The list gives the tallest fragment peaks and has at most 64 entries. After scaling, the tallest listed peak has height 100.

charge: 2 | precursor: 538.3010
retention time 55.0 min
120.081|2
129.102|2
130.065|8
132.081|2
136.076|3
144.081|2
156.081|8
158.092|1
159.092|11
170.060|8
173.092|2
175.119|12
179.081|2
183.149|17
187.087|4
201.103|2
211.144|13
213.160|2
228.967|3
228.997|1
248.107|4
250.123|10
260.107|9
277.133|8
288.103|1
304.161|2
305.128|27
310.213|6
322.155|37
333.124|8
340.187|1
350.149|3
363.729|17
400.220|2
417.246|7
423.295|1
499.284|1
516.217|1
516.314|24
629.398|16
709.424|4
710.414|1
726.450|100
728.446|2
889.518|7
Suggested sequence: WYPLVIER [0.99]
Mods: none | Elemental formula: C53H78N12O12 | Mass error: +1.1 ppm
Matched peaks:
- 726.450: y6
- 322.155: a2
- 516.314: y4
- 363.729: y6^2
- 183.149: internal PL-CO
- 629.398: y5
- 211.144: internal PL
- 175.119: y1
- 159.092: imm W
- 417.246: y3
- 889.518: y7
- 310.213: internal PLV
- 709.424: y6-NH3
- 136.076: imm Y
- 350.149: b2
- 304.161: y2
- 400.220: y3-NH3
- 213.160: internal LV
- 423.295: internal PLVI
- 499.284: y4-NH3
- 158.092: y1-NH3

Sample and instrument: Recorded for this sample: organism: Metallosphaera javensis and Candidatus Micrarchaeota ARM-1; material: whole cells; treatment: co-culture with symbiont ARM-1. Protein cleavage by trypsin. Instrument used: Orbitrap Exploris 480. Fragmentation used: HCD.